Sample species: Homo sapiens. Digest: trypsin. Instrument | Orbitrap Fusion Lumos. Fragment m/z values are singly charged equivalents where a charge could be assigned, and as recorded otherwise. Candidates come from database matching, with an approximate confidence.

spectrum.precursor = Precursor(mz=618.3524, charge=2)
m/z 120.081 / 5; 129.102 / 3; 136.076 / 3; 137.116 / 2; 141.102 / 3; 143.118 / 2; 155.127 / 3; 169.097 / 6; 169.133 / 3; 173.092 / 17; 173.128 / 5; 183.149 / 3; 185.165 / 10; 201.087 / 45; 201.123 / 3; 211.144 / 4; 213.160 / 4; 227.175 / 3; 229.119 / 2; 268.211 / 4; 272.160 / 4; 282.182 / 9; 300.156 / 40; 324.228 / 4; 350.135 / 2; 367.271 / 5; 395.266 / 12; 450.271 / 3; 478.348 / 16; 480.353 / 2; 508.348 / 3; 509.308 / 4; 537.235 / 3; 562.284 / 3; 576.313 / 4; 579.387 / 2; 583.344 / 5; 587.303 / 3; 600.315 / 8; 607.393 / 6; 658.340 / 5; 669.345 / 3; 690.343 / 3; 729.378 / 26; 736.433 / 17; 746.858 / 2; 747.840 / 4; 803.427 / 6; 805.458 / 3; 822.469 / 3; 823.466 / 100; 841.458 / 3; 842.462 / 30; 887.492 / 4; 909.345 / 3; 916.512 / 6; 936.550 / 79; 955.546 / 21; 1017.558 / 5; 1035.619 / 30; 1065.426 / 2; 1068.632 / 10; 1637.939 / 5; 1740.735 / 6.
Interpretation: AEVLSEEPILK(+8.01) - 99%
Modifications: a heavy SILAC label on K11; Monoisotopic mass: 1234.6900 Da; Precursor mass error: +0.2 ppm; Bond coverage: 8 of 10; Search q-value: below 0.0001; Neutral mass: 1234.690 Da; Stretches of unproven order: A1-E2, P8-I9
Annotated peaks:
* 137.116 = y1-18
* 155.127 = y1
* 173.092 = a2
* 173.128 = internal LS-28
* 183.149 = internal PI-28
* 185.165 = internal VL-28
* 201.087 = b2
* 201.123 = internal LS
* 211.144 = internal PI
* 213.160 = internal VL
* 227.175 = internal IL
* 229.119 = internal EV
* 268.211 = y2
* 272.160 = a3
* 300.156 = b3
* 324.228 = internal PIL
* 478.348 = y4
* 509.308 = y9-18^2
* 607.393 = y5
* 736.433 = y6
* 805.458 = y7-18
* 823.466 = y7
* 936.550 = y8
* 1035.619 = y9